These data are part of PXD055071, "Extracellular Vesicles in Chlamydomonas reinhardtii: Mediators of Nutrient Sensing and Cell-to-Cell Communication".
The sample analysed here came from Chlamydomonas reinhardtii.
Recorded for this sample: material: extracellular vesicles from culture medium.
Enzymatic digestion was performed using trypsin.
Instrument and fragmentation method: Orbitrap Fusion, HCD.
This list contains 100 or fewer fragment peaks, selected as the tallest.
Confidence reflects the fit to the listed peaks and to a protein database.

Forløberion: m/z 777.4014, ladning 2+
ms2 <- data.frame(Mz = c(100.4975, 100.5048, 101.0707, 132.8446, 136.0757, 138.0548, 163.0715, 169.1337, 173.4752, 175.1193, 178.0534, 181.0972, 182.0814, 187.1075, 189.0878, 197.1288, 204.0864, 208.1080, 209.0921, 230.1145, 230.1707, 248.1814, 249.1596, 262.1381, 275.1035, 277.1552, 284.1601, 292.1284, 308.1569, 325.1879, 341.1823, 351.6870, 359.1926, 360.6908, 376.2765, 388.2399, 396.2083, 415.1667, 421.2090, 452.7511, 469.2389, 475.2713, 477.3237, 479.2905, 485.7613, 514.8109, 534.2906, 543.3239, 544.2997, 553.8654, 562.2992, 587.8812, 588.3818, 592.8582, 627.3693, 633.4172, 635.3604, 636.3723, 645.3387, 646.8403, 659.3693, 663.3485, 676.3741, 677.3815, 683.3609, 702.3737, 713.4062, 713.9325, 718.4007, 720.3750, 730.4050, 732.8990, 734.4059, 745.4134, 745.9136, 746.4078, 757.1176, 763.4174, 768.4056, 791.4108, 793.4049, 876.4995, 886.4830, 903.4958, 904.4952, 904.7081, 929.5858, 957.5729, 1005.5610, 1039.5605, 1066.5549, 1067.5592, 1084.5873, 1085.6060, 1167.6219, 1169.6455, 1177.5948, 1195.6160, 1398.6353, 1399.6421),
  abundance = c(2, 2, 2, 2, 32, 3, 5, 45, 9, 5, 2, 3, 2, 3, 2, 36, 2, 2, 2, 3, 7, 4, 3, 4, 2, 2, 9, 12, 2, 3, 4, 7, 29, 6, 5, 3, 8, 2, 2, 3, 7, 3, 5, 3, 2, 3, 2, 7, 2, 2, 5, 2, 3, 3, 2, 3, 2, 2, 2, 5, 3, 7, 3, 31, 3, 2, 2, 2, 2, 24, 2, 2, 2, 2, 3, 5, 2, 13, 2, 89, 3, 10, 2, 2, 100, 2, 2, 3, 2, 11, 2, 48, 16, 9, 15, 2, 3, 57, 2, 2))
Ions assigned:
101.0707,immonium Q
136.0757,immonium Y
163.0715,y2
169.1337,int PV-CO
187.1075,int VS
189.0878,int TS
197.1288,int PV
230.1145,int TGA
230.1707,whole tag
249.1596,int LY-CO
262.1381,y3
277.1552,int LY
284.1601,int PVS
292.1284,int YQ
325.1879,int QPV
341.1823,y4-H2O
359.1926,y4
388.2399,b2
469.2389,y5-H2O
475.2713,b3
562.2992,b4
635.3604,a5
645.3387,b5-H2O
663.3485,b5
720.3750,b6
763.4174,a7
768.4056,p-H2O++
791.4108,b7
876.4995,a8
886.4830,b8-H2O
904.4952,b8
1039.5605,a9
1067.5592,b9
1167.6219,a10
1195.6160,b10
Top candidate: [TMT6plex]-GTSSTGALYQPVSG (confident)
PTMs: a TMT 6/10/11-plex tag on the N-terminus; Molecular formula: C64[13C]4H109N16[15N]O24; Precursor error: -3.4 ppm; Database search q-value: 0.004; Specificity: one end was not made by the enzyme